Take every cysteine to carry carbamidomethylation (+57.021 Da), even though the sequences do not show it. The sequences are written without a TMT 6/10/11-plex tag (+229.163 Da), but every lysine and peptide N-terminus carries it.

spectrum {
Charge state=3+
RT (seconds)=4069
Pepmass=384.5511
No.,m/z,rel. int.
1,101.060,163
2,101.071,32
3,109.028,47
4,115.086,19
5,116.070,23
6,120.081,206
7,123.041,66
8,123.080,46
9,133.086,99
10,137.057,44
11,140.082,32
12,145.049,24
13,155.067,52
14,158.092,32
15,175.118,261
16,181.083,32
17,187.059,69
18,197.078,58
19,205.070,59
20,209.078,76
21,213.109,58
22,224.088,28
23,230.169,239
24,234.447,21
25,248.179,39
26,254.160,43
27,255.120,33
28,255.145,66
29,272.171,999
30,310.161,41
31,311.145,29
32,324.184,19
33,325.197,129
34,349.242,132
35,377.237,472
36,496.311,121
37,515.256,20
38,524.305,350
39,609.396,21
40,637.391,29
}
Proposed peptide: FFLQDPR
Confidence in the match: near certain, 99%
Could also be: n/a
Modified residues: only the fixed ones
Matched intensity: 70%
Bonds covered: 5 of 6
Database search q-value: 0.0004
What each peak is: y2 = 272.171, b1 = 377.237, b2 = 524.305, y1 = 175.118, cleaved tag = 230.169, immonium F = 120.081, a1 = 349.242, a2 = 496.311, y2-NH3 = 255.145, y2-H2O = 254.160, y1-NH3 = 158.092, immonium Q = 101.071, b3 = 637.391, a3 = 609.396, y4 = 515.256

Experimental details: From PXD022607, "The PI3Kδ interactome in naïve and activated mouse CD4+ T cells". Organism: Mus musculus. The sample: material: CD4+ T cell blasts; extract: streptavidin affinity purification; mixed: p110δ-AviTag vs control pull-down, unstimulated vs TCR-stimulated. Peptides were produced with trypsin as the protease. How were the spectra acquired? On Q Exactive Plus, using HCD.